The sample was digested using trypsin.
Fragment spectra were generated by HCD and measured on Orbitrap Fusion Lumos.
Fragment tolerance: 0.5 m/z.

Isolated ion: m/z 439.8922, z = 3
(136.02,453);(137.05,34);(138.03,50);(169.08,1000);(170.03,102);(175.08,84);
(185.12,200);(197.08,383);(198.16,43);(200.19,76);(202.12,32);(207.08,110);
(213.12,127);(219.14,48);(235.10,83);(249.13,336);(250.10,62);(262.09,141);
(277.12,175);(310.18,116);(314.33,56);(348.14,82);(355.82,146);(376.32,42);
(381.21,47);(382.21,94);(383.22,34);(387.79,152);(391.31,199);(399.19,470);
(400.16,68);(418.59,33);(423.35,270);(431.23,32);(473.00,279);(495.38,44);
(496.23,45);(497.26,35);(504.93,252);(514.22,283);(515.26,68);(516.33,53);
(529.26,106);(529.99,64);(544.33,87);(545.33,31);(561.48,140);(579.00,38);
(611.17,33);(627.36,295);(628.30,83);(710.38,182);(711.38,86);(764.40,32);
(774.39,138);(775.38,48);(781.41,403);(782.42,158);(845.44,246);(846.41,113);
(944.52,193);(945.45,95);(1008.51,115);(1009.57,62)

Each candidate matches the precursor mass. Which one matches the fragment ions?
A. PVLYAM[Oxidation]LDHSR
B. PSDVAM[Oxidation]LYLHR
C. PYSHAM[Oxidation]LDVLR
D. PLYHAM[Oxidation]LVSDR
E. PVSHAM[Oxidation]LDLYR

A

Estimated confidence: confident, 99%
Peak assignments: 136.02: imm(Y), 169.08: a2+, 175.08: y1+, 197.08: b2+, 200.19: y3++, 262.09: y2+, 310.18: b3+, 314.33: y5++, 381.21: y3-H2O+, 382.21: y3-NH3+, 383.22: y3-NH3+ isotope, 387.79: y6++, 399.19: y3+, 400.16: y3+ isotope, 423.35: y7++, 504.93: y8++, 514.22: y4+, 515.26: y4+ isotope, 529.26: b9++, 544.33: b5+, 545.33: b5+ isotope, 561.48: y9++, 627.36: y5+, 628.30: y5+ isotope, 774.39: y6+, 775.38: y6+ isotope, 845.44: y7+, 846.41: y7+ isotope, 1008.51: y8+, 1009.57: y8+ isotope